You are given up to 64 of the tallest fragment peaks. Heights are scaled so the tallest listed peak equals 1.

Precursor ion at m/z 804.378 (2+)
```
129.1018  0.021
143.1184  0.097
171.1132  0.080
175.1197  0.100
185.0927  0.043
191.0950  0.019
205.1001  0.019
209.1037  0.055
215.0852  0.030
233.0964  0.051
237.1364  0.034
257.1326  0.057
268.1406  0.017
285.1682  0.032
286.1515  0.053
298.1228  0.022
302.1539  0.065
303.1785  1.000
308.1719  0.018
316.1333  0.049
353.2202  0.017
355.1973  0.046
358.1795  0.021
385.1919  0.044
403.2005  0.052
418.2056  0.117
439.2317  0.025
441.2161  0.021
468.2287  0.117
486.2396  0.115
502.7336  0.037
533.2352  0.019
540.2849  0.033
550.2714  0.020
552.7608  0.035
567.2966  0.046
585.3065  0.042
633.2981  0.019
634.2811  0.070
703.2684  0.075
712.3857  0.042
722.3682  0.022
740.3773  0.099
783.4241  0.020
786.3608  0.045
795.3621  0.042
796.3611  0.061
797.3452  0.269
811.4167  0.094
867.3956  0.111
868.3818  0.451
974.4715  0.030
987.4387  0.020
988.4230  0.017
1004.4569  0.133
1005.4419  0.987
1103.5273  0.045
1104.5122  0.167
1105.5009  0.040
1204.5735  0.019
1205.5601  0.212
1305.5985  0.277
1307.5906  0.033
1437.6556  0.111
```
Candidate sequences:
1. GLMTTVHAYTN[Deamidated]DQR, 0.99
Elemental formula: C67H106N20O24S; Protein match: Glyceraldehyde-3-phosphate dehydrogenase 2 (gap2, A0ABY3Z951); Protein positions: 174-187; Species: Streptomyces rimosus; Neutral mass: 1606.741 Da; Order not shown by the fragments: G1-L2
Fragment matches:
143.1184: a2
171.1132: b2
175.1197: y1
205.1001: MT-CO internal
209.1037: HA internal
215.0852: MT-H2O internal
233.0964: MT internal
237.1364: VH internal
285.1682: y2-H2O
286.1515: y2-NH3
302.1539: b3
303.1785: y2
308.1719: VHA internal
385.1919: b4-H2O
403.2005: b4
418.2056: y3
439.2317: TTVH internal
486.2396: b5-H2O
533.2352: y4
552.7608: y9++
585.3065: b6-H2O
634.2811: y5
712.3857: a7
722.3682: b7-H2O
740.3773: b7
783.4241: a8
797.3452: y6
811.4167: b8
868.3818: y7
974.4715: b9
987.4387: y8-H2O
988.4230: y8-NH3
1005.4419: y8
1104.5122: y9
1205.5601: y10
1437.6556: y12

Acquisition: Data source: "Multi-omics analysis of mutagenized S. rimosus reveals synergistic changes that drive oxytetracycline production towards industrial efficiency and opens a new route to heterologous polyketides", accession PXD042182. The sample analysed here came from Streptomyces rimosus subsp. rimosus. Sample conditions: material: cells. Protease for the digest: trypsin. Tandem mass spectra were obtained on Q Exactive HF. Processing: isotope clusters collapsed and converted to charge 1; other peaks left as measured.